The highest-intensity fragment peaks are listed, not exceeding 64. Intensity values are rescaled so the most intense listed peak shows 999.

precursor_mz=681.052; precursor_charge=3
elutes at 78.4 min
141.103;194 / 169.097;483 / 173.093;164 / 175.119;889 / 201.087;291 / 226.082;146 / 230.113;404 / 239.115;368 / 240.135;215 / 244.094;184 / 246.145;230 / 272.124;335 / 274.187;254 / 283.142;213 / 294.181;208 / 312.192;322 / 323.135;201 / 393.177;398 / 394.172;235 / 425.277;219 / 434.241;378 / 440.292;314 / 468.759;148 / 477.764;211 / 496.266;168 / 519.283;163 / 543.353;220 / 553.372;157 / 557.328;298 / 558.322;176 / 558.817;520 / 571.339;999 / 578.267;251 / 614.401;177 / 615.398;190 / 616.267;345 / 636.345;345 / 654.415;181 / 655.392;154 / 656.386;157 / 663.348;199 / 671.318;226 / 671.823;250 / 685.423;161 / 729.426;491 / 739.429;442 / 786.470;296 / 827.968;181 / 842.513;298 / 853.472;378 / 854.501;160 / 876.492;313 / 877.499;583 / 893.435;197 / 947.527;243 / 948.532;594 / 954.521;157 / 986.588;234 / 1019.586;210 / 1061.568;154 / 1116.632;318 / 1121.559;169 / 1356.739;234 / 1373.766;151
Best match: RLGLMPANTTSLTKPTLIN (confident)
Mods: none
Theoretical neutral mass: 2040.1401 Da
Intensity explained: 28%
Precursor neutral mass: 2040.134 Da
Peak labels: y_2 = 246.15, int(PAN) = 283.14, int(PTL-H2O) = 294.18, int(PTL) = 312.19, int(PTLI) = 425.28, b_9-H2O++ = 468.76, b_9++ = 477.76, b_10-H2O++ = 519.28, y_5 = 557.33, b_5 = 571.34, y_6 = 685.42, b_7 = 739.43, y_7 = 786.47, b_8 = 853.47, b_9 = 954.52, y_9 = 986.59, b_13 = 1356.74, y_13 = 1373.77
Probable co-eluting peptide: ENPAAFDAALALR/2 at m/z 679.86, with y_1 = 175.12, b_2 = 244.09, y_6 = 614.40, y_7 = 729.43, y_8 = 876.49, y_9 = 947.53

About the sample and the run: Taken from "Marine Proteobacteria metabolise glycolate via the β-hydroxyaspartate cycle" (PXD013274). This one is from Paracoccus denitrificans PD1222. Conditions of this sample: strain: PD1222; material: cells; time: mid-exponential phase; extract: SDS lysate, tryptic peptides (SP3). The digest was prepared with trypsin. Instrument used: Q Exactive.